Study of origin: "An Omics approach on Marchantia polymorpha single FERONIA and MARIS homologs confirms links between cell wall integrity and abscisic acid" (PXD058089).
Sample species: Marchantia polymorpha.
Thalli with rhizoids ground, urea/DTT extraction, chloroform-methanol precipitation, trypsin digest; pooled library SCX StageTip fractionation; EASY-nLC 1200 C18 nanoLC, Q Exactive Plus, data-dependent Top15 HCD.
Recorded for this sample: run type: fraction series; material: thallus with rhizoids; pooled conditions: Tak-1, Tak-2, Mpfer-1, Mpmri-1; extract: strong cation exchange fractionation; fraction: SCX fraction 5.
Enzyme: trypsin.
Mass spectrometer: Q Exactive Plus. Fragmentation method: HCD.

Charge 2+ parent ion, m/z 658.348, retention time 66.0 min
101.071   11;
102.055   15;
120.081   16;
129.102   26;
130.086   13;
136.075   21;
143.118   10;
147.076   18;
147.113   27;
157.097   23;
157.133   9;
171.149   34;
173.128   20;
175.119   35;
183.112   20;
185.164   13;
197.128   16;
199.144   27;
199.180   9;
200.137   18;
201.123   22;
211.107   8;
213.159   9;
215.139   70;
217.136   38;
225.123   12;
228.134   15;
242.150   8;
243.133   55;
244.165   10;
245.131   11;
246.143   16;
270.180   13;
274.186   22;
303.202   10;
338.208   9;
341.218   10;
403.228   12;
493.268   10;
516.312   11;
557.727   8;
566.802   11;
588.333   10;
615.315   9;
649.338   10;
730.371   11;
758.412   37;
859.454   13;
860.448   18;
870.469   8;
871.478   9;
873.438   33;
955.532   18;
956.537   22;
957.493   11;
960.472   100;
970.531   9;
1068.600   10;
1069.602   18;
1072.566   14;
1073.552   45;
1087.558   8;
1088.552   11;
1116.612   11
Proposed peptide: ELLSDNQLEVR
Match confidence: very high
Not ruled out: none close
Chemical formula: C55H94N16O21; Theoretical neutral mass: 1314.6779 Da; Matched intensity: 40%; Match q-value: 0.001; Observed mass: 1314.681 Da
Fragment ions:
mz,ion
101.071,imm(Q)
102.055,a1
175.119,y1
215.139,a2
225.123,b2-18
243.133,b2
274.186,y2
338.208,b3-18
403.228,y3
516.312,y4
649.338,parent-18(2+)
758.412,y6
873.438,y7
960.472,y8
1073.552,y9